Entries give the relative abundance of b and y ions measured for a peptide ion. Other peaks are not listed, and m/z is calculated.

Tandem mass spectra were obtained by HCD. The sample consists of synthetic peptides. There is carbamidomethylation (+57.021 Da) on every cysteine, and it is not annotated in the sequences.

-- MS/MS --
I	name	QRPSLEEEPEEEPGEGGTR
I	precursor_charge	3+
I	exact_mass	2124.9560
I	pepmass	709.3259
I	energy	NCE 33
Mass|rel_int|annotation
175.119|78|y1
285.167|129|b2
333.188|21|y3
337.167|293|y7²⁺
356.193|27|b6²⁺
390.210|172|y4
420.714|47|b7²⁺
469.252|30|b4
519.252|41|y5
533.762|41|b9²⁺
576.274|144|y6
579.257|261|y11²⁺
582.336|59|b5
598.283|44|b10²⁺
662.804|22|b11²⁺
673.326|1000|y7
711.378|186|b6
802.369|178|y8
804.363|16|b14²⁺
840.421|232|b7
931.412|206|y9
969.464|553|b8
1060.454|92|y10
1157.507|215|y11
1195.559|50|b10
1324.602|29|b11
1453.644|39|b12

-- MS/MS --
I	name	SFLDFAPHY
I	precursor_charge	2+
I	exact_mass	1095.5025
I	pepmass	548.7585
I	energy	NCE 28
Mass|rel_int|annotation
182.081|16|y1
235.108|1000|b2
317.653|12|y5²⁺
319.140|165|y2
348.192|101|b3
375.166|3|y6²⁺
416.193|676|y3
431.708|64|y7²⁺
458.222|2|b8²⁺
463.219|69|b4
487.230|145|y4
505.243|17|y8²⁺
610.287|9|b5
634.298|258|y5
681.324|32|b6
749.325|435|y6
862.409|511|y7
1009.478|4|y8

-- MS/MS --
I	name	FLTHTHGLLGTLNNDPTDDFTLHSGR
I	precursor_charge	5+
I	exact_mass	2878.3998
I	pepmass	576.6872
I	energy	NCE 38
Mass|rel_int|annotation
175.119|182|y1
228.619|220|y4²⁺
232.140|175|y2
261.160|243|b2
285.161|83|y5²⁺
319.172|757|y3
335.685|74|y6²⁺
362.207|38|b3
369.190|52|b6²⁺
397.701|451|b7²⁺
409.219|238|y7²⁺
415.867|157|y11³⁺
431.243|85|b12³⁺
454.243|557|b8²⁺
456.231|1000|y4
466.733|136|y8²⁺
499.266|65|b4
510.785|247|b9²⁺
524.246|182|y9²⁺
539.296|323|b10²⁺
569.315|482|y5
574.770|290|y10²⁺
589.819|228|b11²⁺
600.314|77|b5
623.297|517|y11²⁺
646.362|43|b12²⁺
670.363|470|y6
703.383|54|b13²⁺
737.373|56|b6
760.404|80|b14²⁺
794.388|166|y22³⁺
794.394|166|b7
817.432|301|y7
907.478|193|b8
932.458|201|y8
1020.562|95|b9
1047.485|239|y9
1077.584|48|b10
1148.533|202|y10
1178.632|30|b11
1245.586|33|y11